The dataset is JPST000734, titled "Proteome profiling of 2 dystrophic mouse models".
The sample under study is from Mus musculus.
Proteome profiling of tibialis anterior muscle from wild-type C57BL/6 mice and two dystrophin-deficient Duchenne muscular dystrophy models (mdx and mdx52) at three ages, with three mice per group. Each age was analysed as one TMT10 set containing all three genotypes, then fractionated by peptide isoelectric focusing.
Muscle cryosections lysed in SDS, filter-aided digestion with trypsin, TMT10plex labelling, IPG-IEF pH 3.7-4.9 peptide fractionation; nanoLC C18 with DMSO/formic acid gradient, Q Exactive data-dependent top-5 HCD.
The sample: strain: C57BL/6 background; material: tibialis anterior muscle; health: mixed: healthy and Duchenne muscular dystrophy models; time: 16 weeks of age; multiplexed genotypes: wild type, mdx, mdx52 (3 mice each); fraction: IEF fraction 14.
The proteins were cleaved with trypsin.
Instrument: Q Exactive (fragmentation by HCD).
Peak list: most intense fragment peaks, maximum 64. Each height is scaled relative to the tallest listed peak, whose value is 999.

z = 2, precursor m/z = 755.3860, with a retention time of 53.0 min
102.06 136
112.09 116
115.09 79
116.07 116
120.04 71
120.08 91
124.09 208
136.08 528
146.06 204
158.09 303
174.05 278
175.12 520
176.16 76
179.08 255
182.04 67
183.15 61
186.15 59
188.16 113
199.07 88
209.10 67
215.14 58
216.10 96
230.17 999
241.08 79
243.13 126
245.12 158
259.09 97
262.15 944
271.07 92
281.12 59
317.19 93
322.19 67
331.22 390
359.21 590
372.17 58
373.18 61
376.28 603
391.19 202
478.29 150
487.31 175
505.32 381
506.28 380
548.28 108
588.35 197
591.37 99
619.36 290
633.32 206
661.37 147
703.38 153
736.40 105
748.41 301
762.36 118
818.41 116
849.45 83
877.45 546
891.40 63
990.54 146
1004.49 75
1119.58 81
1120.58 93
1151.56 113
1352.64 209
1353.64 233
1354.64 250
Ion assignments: 175.12 y(1); 262.15 y(2); 391.19 y(3); 633.32 y(5); 762.36 y(6); 891.40 y(7); 1004.49 y(8); 1151.56 y(9); 359.21 b(1); 506.28 b(2); 619.36 b(3); 748.41 b(4); 877.45 b(5); 990.54 b(6); 1119.58 b(7); 158.09 y(1)-NH3; 245.12 y(2)-NH3; 373.18 y(3)-H2O; 331.22 a(1); 478.29 a(2); 591.37 a(3); 849.45 a(5); 215.14 internal-LE-CO; 241.08 internal-EE-H2O; 243.13 internal-LE; 259.09 internal-EE; 372.17 internal-LEE; 102.06 immonium E; 112.09 immonium R-NH3; 120.08 immonium F; 230.17 whole tag; 1120.58 b(7) isotope
Peptide candidates: {"(tmt)-EFLEELEESR": "99%"}
Molecular formula: C63[13C]4H105N14[15N]O24
Precursor mass error: +0.9 ppm
Backbone bonds with an ion: 9 of 9
Protein match: Spectrin beta chain, erythrocytic (Sptb, P15508)
Position in protein: 779-788
Measured neutral mass: 1508.757 Da
Residues whose order the peaks leave open: none